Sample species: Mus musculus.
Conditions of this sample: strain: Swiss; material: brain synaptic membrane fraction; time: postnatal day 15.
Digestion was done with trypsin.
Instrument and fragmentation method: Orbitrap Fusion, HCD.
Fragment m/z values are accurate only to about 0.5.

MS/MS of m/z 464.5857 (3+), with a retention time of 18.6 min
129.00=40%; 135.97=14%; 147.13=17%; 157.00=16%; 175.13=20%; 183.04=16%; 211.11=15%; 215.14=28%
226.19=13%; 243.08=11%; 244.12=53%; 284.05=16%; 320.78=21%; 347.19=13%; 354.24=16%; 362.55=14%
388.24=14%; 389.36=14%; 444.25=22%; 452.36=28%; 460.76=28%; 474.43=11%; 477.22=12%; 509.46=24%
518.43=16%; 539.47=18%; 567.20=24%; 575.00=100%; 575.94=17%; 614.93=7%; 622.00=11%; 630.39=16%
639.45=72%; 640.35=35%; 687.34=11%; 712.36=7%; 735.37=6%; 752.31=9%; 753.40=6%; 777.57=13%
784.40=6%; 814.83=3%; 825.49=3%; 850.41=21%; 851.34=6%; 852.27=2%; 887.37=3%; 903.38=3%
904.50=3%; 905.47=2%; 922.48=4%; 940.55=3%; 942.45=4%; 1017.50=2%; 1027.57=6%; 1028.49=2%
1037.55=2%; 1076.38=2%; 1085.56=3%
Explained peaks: 129.00 -> y1-H2O | 135.97 -> imm(Y) | 147.13 -> y1 | 183.04 -> b3^2 | 211.11 -> b2-NH3 | 226.19 -> y2-H2O | 244.12 -> y2 | 284.05 -> b7^3 | 320.78 -> y6^2 | 347.19 -> b3-H2O | 444.25 -> y4 | 509.46 -> b9-H2O^2 | 518.43 -> b9^2 | 575.00 -> b10^2 | 639.45 -> y11^2 | 735.37 -> b6-NH3 | 752.31 -> b6 | 777.57 -> y7 | 922.48 -> y8-H2O | 940.55 -> y8 | 1017.50 -> b9-H2O | 1027.57 -> y9 | 1028.49 -> y9 isotope
Peptide: LNHSYHPVSLPK (99%)
Explained intensity: 54%; Cleavages seen: 10 of 11; Neutral mass: 1390.735 Da